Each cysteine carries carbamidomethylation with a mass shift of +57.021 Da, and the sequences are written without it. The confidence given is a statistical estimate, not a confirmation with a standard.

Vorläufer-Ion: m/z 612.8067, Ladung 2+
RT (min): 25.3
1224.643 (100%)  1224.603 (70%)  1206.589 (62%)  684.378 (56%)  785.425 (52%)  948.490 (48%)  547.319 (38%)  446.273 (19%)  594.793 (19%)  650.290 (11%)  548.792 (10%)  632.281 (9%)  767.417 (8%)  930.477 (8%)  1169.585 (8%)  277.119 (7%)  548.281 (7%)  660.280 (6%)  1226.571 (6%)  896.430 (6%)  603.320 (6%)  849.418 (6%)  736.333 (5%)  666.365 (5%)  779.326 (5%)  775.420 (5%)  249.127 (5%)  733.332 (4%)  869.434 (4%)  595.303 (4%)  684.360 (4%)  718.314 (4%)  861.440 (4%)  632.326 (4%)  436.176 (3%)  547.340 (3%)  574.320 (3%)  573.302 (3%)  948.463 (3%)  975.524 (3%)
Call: EFYTHTGTLR [confident, 99%]
Calculated monoisotopic mass: 1223.5935 Da
Intensity explained: 51%
Bonds covered: 6 of 9
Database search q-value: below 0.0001
Neutral mass: 1223.599 Da
Fragment matches:
1224.643 (100%)[?]  1224.603 (70%)[precursor]  1206.589 (62%)[?]  684.378 (56%)[y6]  785.425 (52%)[y7]  948.490 (48%)[y8]  547.319 (38%)[y5]  446.273 (19%)[y4]  594.793 (19%)[?]  650.290 (11%)[?]  548.792 (10%)[?]  632.281 (9%)[?]  767.417 (8%)[y7-H2O]  930.477 (8%)[y8-H2O]  1169.585 (8%)[?]  277.119 (7%)[b2]  548.281 (7%)[y9^2]  660.280 (6%)[b5-H2O]  1226.571 (6%)[?]  896.430 (6%)[?]  603.320 (6%)[?]  849.418 (6%)[?]  736.333 (5%)[?]  666.365 (5%)[y6-H2O]  779.326 (5%)[?]  775.420 (5%)[?]  249.127 (5%)[?]  733.332 (4%)[?]  869.434 (4%)[?]  595.303 (4%)[?]  684.360 (4%)[?]  718.314 (4%)[?]  861.440 (4%)[?]  632.326 (4%)[?]  436.176 (3%)[?]  547.340 (3%)[?]  574.320 (3%)[?]  573.302 (3%)[?]  948.463 (3%)[?]  975.524 (3%)[?]

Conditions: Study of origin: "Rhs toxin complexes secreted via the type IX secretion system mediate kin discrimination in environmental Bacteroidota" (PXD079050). Sample origin: Chryseobacterium nematophagum. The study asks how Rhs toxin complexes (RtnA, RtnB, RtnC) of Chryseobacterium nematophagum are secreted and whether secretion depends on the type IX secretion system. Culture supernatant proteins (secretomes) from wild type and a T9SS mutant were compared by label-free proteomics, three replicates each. Sample conditions: material: culture supernatant (secreted proteins); time: overnight culture; extract: TCA precipitation. Protein cleavage by trypsin. Instrument: timsTOF HT.